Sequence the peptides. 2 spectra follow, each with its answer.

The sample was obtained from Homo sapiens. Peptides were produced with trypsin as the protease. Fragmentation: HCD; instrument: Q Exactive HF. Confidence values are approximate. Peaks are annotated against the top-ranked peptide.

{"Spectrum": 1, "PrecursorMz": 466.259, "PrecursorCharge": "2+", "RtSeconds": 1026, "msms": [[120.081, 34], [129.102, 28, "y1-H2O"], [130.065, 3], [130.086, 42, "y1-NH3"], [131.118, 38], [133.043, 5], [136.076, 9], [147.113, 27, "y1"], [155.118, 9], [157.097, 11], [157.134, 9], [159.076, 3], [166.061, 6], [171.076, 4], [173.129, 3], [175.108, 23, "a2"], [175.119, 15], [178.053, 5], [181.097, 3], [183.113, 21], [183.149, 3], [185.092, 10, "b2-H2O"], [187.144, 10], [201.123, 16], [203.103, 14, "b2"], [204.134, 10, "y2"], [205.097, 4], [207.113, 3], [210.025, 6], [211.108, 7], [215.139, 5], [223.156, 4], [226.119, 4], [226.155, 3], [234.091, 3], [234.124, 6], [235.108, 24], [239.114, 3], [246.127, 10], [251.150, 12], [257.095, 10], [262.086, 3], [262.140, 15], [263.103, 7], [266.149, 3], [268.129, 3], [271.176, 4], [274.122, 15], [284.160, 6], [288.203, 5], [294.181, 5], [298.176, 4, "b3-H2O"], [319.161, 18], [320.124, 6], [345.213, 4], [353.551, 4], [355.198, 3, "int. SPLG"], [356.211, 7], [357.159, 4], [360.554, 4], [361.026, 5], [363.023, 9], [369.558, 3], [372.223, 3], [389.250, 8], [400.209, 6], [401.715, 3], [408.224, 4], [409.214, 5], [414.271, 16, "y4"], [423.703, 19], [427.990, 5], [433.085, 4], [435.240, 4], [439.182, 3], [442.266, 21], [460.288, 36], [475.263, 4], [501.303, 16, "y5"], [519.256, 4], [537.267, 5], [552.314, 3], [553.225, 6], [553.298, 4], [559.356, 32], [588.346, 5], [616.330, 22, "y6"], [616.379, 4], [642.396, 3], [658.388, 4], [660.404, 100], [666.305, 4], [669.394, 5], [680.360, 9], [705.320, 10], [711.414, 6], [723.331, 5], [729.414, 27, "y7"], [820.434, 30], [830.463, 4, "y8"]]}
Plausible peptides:
1. TTLDSPLGK (firm)
Intensity explained: 23%; Order not shown by the fragments: P6-L7

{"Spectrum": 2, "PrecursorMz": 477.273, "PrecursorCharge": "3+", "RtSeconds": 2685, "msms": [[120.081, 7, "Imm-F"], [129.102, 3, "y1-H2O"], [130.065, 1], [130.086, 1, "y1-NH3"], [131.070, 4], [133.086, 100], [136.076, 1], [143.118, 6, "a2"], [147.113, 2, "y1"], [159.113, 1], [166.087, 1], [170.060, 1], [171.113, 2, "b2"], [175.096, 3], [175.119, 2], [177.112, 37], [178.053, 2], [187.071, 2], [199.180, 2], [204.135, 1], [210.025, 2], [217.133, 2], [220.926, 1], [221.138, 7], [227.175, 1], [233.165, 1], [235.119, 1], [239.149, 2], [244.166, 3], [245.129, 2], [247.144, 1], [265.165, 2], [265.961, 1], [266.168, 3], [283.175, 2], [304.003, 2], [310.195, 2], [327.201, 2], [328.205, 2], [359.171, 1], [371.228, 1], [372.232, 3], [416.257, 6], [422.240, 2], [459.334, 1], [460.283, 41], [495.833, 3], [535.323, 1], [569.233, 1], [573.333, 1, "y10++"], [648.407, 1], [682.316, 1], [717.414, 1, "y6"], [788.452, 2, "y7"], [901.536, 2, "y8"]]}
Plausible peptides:
1. AVNPFLADVDKLK (good)
Intensity explained: 10%; Order not shown by the fragments: A1-V2, P4-F5, D8-L12
Looks chimeric with: SHTDQLVLIFAGK, 3+, precursor 476.93. Ions: y2 204.135, y4 422.240, y5 535.323, b5 569.233, y6 648.407, b6 682.316